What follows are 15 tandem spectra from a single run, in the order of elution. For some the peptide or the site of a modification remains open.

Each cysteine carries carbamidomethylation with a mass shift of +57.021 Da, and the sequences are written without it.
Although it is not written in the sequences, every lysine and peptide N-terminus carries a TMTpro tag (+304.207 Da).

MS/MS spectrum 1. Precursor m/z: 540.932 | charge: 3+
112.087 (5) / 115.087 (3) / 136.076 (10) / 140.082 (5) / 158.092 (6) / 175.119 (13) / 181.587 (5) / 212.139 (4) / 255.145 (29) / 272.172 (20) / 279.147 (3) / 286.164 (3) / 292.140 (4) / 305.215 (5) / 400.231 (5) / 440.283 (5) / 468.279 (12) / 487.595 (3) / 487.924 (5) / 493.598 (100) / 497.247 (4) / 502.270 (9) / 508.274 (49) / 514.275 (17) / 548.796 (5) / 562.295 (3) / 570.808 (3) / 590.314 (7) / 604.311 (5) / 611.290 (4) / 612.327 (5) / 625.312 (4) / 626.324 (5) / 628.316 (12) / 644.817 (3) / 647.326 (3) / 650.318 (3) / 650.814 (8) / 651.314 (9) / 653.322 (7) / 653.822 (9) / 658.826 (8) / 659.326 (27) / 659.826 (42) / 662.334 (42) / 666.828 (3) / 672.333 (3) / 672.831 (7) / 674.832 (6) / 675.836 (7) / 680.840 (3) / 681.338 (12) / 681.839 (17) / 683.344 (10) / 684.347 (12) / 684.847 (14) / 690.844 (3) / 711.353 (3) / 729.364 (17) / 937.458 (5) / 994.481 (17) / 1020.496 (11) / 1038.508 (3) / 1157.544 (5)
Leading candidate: YTS[Phospho]RTNNQPR 65%; YT[Phospho]SRTNNQPR 35%
The peaks do not settle the modification site.
Peaks accounted for, assuming the first: {"p-H3PO4+++": 508.274, "y2-NH3+": 255.145, "y2+": 272.172, "y4+": 514.275, "y6+": 729.364, "y1+": 175.119, "b1+": 468.279, "y5+": 628.316, "immonium Y": 136.076, "y1-NH3+": 158.092, "y3+": 400.231, "immonium R-NH3": 112.087, "b8-H3PO4++": 626.324, "whole tag": 305.215, "a1+": 440.283, "b7-H3PO4++": 562.295, "y6-H2O+": 711.353}

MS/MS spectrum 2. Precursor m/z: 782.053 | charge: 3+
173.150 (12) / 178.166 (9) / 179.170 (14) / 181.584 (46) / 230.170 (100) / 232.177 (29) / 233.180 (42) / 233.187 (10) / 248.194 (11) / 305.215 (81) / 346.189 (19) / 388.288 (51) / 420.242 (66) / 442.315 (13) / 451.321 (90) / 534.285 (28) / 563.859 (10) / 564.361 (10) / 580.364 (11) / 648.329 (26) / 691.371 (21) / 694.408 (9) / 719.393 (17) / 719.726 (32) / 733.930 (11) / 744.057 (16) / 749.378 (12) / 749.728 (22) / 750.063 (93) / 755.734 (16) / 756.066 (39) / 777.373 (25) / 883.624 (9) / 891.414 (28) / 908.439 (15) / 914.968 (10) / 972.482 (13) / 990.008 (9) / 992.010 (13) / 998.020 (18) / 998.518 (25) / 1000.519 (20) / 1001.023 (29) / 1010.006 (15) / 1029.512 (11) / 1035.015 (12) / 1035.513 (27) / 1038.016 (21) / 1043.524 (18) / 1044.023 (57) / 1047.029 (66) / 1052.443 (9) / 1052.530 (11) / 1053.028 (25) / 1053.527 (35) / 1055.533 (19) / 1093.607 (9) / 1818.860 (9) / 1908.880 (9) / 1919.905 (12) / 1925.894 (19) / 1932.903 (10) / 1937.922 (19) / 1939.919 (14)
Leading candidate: DNNENCS[Phospho]NEKK 99%
Chemical formula: C74[13C]21H158N21[15N]6O36PS
Share of listed intensity explained: 25%
Peaks accounted for: {"y1+": 451.321, "whole tag": 305.215, "b1+": 420.242, "b2+": 534.285, "b5+": 891.414, "b3+": 648.329, "b4+": 777.373, "y2++": 442.315, "a4+": 749.378, "y4++ isotope": 564.361, "y4++": 563.859, "y2+": 883.624}

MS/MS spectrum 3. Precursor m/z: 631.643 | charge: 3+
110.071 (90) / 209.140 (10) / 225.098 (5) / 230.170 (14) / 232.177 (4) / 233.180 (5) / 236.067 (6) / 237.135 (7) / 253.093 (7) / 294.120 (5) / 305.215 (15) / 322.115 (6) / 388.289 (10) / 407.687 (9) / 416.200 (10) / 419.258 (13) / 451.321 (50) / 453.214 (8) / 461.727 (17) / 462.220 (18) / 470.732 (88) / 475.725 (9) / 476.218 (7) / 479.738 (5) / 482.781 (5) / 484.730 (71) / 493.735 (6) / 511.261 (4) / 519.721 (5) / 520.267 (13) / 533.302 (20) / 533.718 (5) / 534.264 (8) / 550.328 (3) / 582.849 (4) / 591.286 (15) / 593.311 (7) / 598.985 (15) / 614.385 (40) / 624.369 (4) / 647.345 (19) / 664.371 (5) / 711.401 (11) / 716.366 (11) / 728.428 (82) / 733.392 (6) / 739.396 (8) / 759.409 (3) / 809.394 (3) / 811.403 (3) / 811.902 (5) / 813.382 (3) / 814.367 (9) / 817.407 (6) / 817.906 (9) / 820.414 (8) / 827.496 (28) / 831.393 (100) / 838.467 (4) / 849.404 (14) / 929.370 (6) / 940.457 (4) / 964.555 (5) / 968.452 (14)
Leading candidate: NNNS[Phospho]DHVNYK 99%
Chemical formula: C65[13C]14H124N19[15N]4O28P
Share of listed intensity explained: 66%
Peaks accounted for: {"b5-H3PO4+": 831.393, "immonium H": 110.071, "y3+": 728.428, "b6-H3PO4++": 484.730, "y1+": 451.321, "y2+": 614.385, "y4+": 827.496, "b2+": 533.302, "b3+": 647.345, "p-H3PO4+++": 598.985, "b8-H3PO4++": 591.286, "whole tag": 305.215, "b6-H3PO4+": 968.452, "b1+": 419.258, "b4-H3PO4+": 716.366, "y3-NH3+": 711.401, "internal HV-CO": 209.140, "y7+++": 416.200, "b7-H3PO4++": 534.264, "internal DH": 253.093, "internal HV": 237.135, "b5+": 929.370, "y5++": 482.781, "internal DH-CO": 225.098, "y5+": 964.555, "b6++": 533.718}

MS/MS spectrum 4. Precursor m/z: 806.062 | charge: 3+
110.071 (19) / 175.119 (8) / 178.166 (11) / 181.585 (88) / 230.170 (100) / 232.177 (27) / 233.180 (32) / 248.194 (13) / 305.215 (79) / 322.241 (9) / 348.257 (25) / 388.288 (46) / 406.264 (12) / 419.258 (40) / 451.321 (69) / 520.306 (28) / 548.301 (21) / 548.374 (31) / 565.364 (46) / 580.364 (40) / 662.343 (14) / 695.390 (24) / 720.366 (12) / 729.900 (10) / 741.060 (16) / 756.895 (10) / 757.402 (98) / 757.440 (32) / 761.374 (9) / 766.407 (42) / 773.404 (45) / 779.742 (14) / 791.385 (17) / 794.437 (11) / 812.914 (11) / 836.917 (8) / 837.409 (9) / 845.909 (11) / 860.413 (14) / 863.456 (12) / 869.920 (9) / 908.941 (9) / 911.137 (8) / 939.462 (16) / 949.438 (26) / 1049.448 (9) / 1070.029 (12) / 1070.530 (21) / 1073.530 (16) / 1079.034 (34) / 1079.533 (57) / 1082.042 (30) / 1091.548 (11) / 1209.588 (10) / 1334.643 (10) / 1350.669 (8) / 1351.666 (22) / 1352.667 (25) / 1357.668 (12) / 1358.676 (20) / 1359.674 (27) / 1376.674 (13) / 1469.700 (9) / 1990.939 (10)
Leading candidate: NENES[Phospho]SKEDDEK 98%
Chemical formula: C78[13C]21H162N19[15N]6O41P
Share of listed intensity explained: 27%
Peaks accounted for: {"whole tag": 305.215, "y1+": 451.321, "p-H3PO4+++": 773.404, "b1+": 419.258, "y2+": 580.364, "a2+": 520.306, "y3+": 695.390, "b2+": 548.301, "b4+": 791.385, "y5+": 939.462, "b3+": 662.343, "b5-H3PO4+": 860.413, "y7++": 729.900, "b10-H3PO4++": 869.920}

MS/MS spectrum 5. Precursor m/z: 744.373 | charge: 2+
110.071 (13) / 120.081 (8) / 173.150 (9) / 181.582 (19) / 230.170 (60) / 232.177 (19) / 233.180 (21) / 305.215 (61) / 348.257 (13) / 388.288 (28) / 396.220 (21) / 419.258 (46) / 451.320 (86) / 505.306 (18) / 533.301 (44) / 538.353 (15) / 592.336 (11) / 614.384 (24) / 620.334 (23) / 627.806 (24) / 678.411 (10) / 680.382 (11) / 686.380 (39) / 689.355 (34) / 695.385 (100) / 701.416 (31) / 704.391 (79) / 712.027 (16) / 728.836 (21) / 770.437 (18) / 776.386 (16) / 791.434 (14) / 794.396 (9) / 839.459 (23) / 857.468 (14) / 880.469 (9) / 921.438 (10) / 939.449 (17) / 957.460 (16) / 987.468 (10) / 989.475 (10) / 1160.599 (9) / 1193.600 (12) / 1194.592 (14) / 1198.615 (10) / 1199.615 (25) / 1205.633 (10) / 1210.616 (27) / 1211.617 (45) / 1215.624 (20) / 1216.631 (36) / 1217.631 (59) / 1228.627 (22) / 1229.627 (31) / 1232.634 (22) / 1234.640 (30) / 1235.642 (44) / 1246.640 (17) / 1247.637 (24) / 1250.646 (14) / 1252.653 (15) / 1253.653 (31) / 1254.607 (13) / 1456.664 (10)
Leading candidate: NNSS[Phospho]SYK 95%
Chemical formula: C48[13C]14H101N12[15N]4O23P
Share of listed intensity explained: 34%
Peaks accounted for: {"p-H3PO4++": 695.385, "y1+": 451.320, "whole tag": 305.215, "b1+": 419.258, "b2+": 533.301, "b4-H3PO4+": 689.355, "y3+": 701.416, "y2+": 614.384, "b3+": 620.334, "y4-H3PO4+": 770.437, "a2+": 505.306, "b6-H3PO4+": 939.449, "b5-H3PO4+": 776.386, "y5-H3PO4+": 857.468, "a3+": 592.336}

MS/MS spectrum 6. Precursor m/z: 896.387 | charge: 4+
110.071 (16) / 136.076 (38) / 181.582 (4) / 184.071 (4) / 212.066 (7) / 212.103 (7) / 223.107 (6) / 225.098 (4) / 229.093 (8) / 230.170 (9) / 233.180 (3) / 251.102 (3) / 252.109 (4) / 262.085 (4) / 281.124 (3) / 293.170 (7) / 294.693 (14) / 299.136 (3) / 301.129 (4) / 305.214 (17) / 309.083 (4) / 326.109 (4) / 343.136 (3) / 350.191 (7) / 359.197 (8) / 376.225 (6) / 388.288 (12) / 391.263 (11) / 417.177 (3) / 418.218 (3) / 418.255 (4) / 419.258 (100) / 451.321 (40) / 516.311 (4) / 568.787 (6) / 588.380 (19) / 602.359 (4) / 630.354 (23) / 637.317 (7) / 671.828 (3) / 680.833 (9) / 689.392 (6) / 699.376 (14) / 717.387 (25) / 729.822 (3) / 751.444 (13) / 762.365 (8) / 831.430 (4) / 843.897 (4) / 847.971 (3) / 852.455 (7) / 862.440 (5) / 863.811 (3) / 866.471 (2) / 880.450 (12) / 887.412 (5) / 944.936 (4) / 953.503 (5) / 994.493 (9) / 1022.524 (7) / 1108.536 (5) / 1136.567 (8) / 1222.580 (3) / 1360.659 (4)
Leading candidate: NPNSYNNNNNM[Oxidation]NSYYSHNS[Phospho]SDYHK 95%
Chemical formula: C135[13C]14H215N40[15N]4O55PS
Share of listed intensity explained: 84%
Peaks accounted for: {"b1+": 419.258, "y1+": 451.321, "immonium Y": 136.076, "b4+": 717.387, "b3+": 630.354, "y2+": 588.380, "whole tag": 305.214, "immonium H": 110.071, "b4-H2O+": 699.376, "y2++": 294.693, "y3+": 751.444, "b5+": 880.450, "a1+": 391.263, "y9-H3PO4++": 680.833, "b6+": 994.493, "y7-H3PO4+": 1136.567, "internal NN": 229.093, "y10-H3PO4++": 762.365, "internal PN": 212.103, "y8-H3PO4++": 637.317, "y6-H3PO4+": 1022.524, "a5+": 852.455, "a4+": 689.392, "internal SY-CO": 223.107, "y7-H3PO4++": 568.787, "y3++": 376.225, "b7+": 1108.536, "b5-H2O+": 862.440, "y5+": 953.503, "y12-H3PO4++": 887.412, "b2+": 516.311, "internal SH": 225.098, "y11-H3PO4++": 843.897, "internal HN": 252.109, "a3+": 602.359, "y9-H3PO4+": 1360.659, "internal YH": 301.129, "internal NM[Oxidation]": 262.085, "b8+": 1222.580, "internal PNS": 299.136, "y9++": 729.822, "internal NNN": 343.136, "internal PNS-H2O": 281.124, "internal SY": 251.102, "y4+": 866.471}

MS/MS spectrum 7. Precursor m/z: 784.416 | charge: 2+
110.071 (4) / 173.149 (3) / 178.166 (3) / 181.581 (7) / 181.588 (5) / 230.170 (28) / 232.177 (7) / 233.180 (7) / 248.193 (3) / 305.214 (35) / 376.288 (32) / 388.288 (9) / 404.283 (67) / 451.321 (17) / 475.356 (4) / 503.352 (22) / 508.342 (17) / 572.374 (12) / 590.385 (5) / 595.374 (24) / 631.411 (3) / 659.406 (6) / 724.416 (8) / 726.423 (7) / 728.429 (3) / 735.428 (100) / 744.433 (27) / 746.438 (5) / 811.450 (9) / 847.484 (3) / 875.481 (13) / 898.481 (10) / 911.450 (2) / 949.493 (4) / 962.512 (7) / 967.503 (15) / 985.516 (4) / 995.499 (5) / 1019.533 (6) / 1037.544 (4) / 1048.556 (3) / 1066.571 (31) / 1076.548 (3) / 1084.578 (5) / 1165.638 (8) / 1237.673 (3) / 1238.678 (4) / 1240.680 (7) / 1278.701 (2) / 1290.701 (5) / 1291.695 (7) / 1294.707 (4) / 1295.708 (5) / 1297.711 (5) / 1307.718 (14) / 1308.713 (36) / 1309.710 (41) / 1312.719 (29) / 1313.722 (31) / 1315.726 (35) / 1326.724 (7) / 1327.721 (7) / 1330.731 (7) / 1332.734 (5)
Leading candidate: VVS[Phospho]SSESGK 80%; VVSS[Phospho]SESGK 15%
The peaks do not settle the modification site.
Peaks accounted for, assuming the first: {"p-H3PO4++": 735.428, "b1+": 404.283, "whole tag": 305.214, "a1+": 376.288, "y8-H3PO4+": 1066.571, "y3+": 595.374, "b2+": 503.352, "y1+": 451.321, "y2+": 508.342, "y7-H3PO4+": 967.503, "b6-H3PO4+": 875.481, "b3-H3PO4+": 572.374, "y6+": 898.481, "y5+": 811.450, "y4+": 724.416, "b7-H3PO4+": 962.512, "b4-H3PO4+": 659.406, "b8-H3PO4+": 1019.533, "b5-H3PO4+": 746.438, "a2+": 475.356}

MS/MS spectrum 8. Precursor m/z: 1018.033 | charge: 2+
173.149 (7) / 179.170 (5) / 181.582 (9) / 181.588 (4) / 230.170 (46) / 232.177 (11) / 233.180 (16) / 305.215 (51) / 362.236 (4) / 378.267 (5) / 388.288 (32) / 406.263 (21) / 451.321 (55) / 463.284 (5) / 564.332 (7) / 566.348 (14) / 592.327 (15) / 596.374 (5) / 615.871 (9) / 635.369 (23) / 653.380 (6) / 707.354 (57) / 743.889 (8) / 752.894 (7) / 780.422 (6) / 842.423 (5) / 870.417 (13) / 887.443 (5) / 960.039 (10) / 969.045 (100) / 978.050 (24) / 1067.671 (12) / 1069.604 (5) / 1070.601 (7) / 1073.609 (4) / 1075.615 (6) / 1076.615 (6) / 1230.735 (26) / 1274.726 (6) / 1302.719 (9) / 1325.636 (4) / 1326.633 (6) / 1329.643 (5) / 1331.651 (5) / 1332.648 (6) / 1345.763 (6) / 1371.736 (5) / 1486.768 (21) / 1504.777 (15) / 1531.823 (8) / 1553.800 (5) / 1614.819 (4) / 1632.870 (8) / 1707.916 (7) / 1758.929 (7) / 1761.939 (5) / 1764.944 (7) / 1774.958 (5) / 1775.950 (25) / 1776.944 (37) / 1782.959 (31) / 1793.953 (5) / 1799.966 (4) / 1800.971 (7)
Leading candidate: TGEDYKS[Phospho]DK 99%
Chemical formula: C67[13C]21H143N14[15N]6O31P
Share of listed intensity explained: 54%
Peaks accounted for: {"p-H3PO4++": 969.045, "b4+": 707.354, "y1+": 451.321, "whole tag": 305.215, "y5-H3PO4+": 1230.735, "y3-H3PO4+": 635.369, "b8-H3PO4+": 1486.768, "b1+": 406.263, "b3+": 592.327, "y2+": 566.348, "b5+": 870.417, "y4-H3PO4+": 1067.671, "b6+": 1302.719, "y5-H3PO4++": 615.871, "b8-H3PO4++": 743.889, "y8-H3PO4+": 1531.823, "a3+": 564.332, "y6-H3PO4+": 1345.763, "a6+": 1274.726, "b7-H3PO4+": 1371.736, "a5+": 842.423, "a1+": 378.267, "internal YK": 596.374, "b2+": 463.284}

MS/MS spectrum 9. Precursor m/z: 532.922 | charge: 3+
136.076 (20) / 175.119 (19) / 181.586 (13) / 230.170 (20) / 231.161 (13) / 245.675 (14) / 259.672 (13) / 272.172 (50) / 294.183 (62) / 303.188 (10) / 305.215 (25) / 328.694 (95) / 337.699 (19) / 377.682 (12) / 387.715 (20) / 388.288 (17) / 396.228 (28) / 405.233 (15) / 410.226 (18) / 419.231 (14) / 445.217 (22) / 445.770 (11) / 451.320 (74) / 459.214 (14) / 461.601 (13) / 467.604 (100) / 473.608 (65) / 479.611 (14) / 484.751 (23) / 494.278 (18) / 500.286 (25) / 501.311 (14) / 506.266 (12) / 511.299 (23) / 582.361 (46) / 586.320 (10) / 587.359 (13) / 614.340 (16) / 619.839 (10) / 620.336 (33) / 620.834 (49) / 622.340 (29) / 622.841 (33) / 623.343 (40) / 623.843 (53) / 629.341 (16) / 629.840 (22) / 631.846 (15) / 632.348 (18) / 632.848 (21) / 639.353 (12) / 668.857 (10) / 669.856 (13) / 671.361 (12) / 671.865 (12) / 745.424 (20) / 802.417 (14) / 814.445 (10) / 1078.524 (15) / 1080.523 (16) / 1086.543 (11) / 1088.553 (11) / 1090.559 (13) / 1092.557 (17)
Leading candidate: RGS[Phospho]S[Phospho]YMK 99%
Chemical formula: C50[13C]14H109N13[15N]4O23P2S
Share of listed intensity explained: 22%
Peaks accounted for: {"y1+": 451.320, "b3-H3PO4++": 294.183, "y2+": 582.361, "whole tag": 305.215, "y3+": 745.424, "immonium Y": 136.076, "b2-NH3+": 501.311, "b5-H3PO4++": 459.214, "b2++": 259.672, "b1++": 231.161, "b3-H3PO4+": 587.359, "b4-H3PO4++": 377.682, "y4-H3PO4+": 814.445}

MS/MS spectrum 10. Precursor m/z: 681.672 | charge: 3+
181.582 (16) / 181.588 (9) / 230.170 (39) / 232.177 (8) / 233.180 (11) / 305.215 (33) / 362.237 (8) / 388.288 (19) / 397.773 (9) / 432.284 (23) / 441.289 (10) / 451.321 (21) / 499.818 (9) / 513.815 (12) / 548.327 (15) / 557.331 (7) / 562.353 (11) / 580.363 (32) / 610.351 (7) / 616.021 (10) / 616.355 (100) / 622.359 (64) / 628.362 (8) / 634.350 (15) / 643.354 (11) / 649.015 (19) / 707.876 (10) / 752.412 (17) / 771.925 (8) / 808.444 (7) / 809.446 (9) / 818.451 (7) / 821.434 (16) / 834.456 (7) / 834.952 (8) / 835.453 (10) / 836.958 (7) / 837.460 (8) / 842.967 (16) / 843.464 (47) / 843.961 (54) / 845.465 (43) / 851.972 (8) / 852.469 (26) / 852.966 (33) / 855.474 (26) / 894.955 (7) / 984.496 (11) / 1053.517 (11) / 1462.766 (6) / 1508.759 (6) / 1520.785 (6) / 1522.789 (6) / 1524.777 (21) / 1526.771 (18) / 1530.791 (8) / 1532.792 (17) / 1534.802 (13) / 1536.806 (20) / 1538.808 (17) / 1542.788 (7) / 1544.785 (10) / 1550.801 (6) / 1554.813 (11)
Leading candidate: GKS[Phospho]YS[Phospho]GDEK 99%
Chemical formula: C64[13C]21H140N14[15N]6O32P2
Share of listed intensity explained: 19%
Peaks accounted for: {"whole tag": 305.215, "y2+": 580.363, "b3-H3PO4++": 432.284, "y1+": 451.321, "p-H3PO4+++": 649.015, "y4+": 752.412, "y5-H3PO4+": 821.434, "b4-H3PO4++": 513.815, "y6-H3PO4+": 984.496, "y2-H2O+": 562.353, "b2++": 397.773, "b1+": 362.237}

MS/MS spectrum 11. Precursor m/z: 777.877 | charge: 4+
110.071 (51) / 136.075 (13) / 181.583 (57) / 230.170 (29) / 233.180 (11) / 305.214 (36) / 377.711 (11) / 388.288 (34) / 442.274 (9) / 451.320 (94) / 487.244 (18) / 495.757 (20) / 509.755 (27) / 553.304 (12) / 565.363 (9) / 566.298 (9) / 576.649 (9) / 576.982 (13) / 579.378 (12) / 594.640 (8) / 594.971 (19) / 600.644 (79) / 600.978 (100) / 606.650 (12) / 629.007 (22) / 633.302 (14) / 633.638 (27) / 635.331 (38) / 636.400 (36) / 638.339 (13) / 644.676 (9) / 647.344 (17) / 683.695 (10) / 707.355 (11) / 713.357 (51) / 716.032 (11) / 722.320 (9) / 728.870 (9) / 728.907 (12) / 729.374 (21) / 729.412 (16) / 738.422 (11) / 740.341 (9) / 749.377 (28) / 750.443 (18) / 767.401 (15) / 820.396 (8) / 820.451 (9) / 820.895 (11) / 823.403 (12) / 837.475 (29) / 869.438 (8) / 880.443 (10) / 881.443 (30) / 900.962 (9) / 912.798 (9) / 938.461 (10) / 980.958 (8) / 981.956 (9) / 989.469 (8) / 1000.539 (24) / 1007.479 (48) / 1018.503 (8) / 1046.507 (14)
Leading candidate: TNDNLS[Phospho]DKS[Phospho]HDIYSNGQK 99%
Chemical formula: C107[13C]21H207N29[15N]6O49P2
Share of listed intensity explained: 31%
Peaks accounted for: {"y1+": 451.320, "immonium H": 110.071, "b3+": 635.331, "y3+": 636.400, "whole tag": 305.214, "y5+": 837.475, "b4+": 749.377, "y6+": 1000.539, "y4+": 750.443, "b7-H3PO4+": 1046.507, "immonium Y": 136.075, "y2+": 579.378, "b9-H3PO4++": 823.403, "y5-NH3+": 820.451}

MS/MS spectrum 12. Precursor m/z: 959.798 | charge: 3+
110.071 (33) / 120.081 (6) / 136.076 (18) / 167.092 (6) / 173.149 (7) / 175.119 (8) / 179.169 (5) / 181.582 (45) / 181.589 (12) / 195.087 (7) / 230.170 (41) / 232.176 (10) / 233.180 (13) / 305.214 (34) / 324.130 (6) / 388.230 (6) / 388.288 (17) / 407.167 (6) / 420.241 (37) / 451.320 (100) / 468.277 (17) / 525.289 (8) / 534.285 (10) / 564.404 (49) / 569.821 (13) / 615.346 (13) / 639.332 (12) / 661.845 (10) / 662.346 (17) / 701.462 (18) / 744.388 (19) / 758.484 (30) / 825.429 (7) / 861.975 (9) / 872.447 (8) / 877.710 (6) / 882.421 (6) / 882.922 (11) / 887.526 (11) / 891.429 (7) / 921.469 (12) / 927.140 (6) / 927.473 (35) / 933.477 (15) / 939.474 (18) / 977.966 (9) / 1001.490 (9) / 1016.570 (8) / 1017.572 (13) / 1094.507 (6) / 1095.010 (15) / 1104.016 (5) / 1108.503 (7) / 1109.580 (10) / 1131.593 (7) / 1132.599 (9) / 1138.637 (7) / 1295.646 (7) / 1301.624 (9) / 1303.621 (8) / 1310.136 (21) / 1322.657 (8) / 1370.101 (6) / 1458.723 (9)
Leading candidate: DNGKDS[Phospho]DYYDEEGHIK 99%
Chemical formula: C103[13C]21H189N24[15N]6O45P
Share of listed intensity explained: 48%
Peaks accounted for: {"y1+": 451.320, "y2+": 564.404, "b1+": 420.241, "whole tag": 305.214, "immonium H": 110.071, "y4+": 758.484, "immonium Y": 136.076, "y3+": 701.462, "b7-H3PO4++ isotope": 662.346, "b5++": 569.821, "y5+": 887.526, "b10-H3PO4++ isotope": 882.922, "b7-H3PO4++": 661.845, "b2+": 534.285, "y7+ isotope": 1132.599, "y6+": 1016.570, "y7+": 1131.593, "b5+": 1138.637, "internal GH": 195.087, "b14-H3PO4++": 1108.503, "internal EGH": 324.130, "internal GH-CO": 167.092, "b10-H3PO4++": 882.421, "p-H3PO4+++": 927.140}

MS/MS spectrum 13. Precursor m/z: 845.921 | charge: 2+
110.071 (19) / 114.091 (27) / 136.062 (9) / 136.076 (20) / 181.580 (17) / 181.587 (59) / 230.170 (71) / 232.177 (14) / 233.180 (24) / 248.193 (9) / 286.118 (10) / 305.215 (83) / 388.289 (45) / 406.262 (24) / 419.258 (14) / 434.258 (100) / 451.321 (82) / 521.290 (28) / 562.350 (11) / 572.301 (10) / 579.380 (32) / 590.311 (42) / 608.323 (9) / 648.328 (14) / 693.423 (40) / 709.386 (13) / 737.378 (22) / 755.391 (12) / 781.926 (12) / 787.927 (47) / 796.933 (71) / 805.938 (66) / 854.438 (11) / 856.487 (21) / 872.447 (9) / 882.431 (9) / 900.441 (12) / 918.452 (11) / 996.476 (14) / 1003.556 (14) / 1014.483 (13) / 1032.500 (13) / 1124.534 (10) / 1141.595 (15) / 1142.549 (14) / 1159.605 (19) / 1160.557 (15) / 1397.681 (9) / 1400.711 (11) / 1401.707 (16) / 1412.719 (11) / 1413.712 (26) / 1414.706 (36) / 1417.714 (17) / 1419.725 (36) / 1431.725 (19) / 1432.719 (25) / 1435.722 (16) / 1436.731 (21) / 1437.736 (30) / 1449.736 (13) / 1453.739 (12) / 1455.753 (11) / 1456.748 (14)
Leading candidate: ESS[Phospho]FYNQK 99%
Chemical formula: C60[13C]14H114N13[15N]4O25P
Share of listed intensity explained: 41%
Peaks accounted for: {"b1+": 434.258, "whole tag": 305.215, "y1+": 451.321, "p-H3PO4++": 796.933, "b3-H3PO4+": 590.311, "y3+": 693.423, "y2+": 579.380, "b2+": 521.290, "a1+": 406.262, "b4-H3PO4+": 737.378, "y4+": 856.487, "immonium Y": 136.076, "y7-H3PO4+": 1159.605, "y5+": 1003.556, "b7-H3PO4+": 1142.549, "b6-H3PO4+": 1014.483, "b5-H3PO4+": 900.441, "y2-NH3+": 562.350}

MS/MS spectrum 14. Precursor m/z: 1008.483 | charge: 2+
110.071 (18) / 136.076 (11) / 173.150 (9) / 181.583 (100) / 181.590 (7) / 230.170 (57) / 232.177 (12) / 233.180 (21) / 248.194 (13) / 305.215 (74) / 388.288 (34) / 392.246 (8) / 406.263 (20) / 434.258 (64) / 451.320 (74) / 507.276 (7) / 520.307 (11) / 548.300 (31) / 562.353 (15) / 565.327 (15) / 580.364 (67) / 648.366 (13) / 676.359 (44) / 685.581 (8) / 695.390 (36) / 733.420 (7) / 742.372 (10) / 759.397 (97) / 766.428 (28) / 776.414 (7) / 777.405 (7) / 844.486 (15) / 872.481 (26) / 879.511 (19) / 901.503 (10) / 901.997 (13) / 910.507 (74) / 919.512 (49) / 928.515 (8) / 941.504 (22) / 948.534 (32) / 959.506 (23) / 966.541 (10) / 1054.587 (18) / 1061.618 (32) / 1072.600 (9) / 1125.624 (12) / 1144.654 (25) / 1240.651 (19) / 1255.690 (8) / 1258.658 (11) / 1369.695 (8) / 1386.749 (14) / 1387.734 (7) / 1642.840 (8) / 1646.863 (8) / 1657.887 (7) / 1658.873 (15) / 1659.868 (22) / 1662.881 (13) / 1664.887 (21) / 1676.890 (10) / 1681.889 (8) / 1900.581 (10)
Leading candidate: ENQT[Phospho]IS[Phospho]LADEK 99%
Chemical formula: C67[13C]14H138N16[15N]4O34P2
Share of listed intensity explained: 45%
Peaks accounted for: {"b4-H3PO4+": 759.397, "whole tag": 305.215, "y1+": 451.320, "y2+": 580.364, "b1+": 434.258, "b3+": 676.359, "y3+": 695.390, "y7-H3PO4+": 1061.618, "y6-H3PO4+": 948.534, "b2+": 548.300, "y4+": 766.428, "b5-H3PO4+": 872.481, "a1+": 406.263, "y5+": 879.511, "y2-H2O+": 562.353, "a3+": 648.366, "a2+": 520.307}

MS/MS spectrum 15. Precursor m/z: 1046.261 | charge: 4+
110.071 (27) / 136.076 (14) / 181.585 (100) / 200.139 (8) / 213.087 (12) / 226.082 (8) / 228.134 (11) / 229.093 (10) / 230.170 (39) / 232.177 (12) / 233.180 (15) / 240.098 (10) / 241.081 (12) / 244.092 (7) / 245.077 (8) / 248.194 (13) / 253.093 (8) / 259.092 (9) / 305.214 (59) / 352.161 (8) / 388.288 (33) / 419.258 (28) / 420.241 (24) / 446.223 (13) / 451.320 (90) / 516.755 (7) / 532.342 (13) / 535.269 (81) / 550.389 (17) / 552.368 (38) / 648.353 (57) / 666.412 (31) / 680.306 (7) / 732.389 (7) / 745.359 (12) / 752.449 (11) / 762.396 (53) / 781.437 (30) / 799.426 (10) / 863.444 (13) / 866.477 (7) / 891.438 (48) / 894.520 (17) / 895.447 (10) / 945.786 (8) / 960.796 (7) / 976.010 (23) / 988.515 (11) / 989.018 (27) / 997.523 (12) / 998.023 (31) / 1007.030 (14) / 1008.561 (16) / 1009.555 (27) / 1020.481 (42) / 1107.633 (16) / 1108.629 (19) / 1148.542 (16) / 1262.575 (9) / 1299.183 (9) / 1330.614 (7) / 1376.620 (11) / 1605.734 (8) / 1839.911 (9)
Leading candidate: DDINEEQNNIDEIYKS[Phospho]DDHVVNLDNTK 90%; DDINEEQNNIDEIY[Phospho]KSDDHVVNLDNTK 10%
The peaks do not settle the modification site.
Chemical formula: C156[13C]21H281N40[15N]6O67P
Share of listed intensity explained: 58%
Peaks accounted for, assuming the first: {"y1+": 451.320, "b2+": 535.269, "whole tag": 305.214, "b3+": 648.353, "b4+": 762.396, "b5+": 891.438, "b6+": 1020.481, "y2+": 552.368, "y3+": 666.412, "y4+": 781.437, "immonium H": 110.071, "b1+": 420.241, "y7+ isotope": 1108.629, "y5+": 894.520, "y7+": 1107.633, "b7+": 1148.542, "y6+": 1008.561, "immonium Y": 136.076, "a5+": 863.444, "internal EE-H2O": 241.081, "internal IN": 228.134, "b9+": 1376.620, "internal NN": 229.093, "internal EE": 259.092, "b8+": 1262.575, "internal NE-H2O": 226.082, "internal DHV": 352.161, "internal IN-CO": 200.139, "internal DH": 253.093, "internal DE": 245.077, "internal NE": 244.092}

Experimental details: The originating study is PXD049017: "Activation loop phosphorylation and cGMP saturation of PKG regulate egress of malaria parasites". organism=Plasmodium falciparum 3D7. Saponin-lysed schizonts, urea extraction, LysC/trypsin digestion, TMTpro 18-plex labelling, SMOAC (TiO2 and Fe-NTA) phosphopeptide enrichment, high-pH reversed-phase fractionation; nanoLC on 50 cm EASY-Spray column, Orbitrap DDA with HCD MS2 and SPS MS3. Protease: trypsin. Fragmentation by HCD; spectra measured on Orbitrap Eclipse.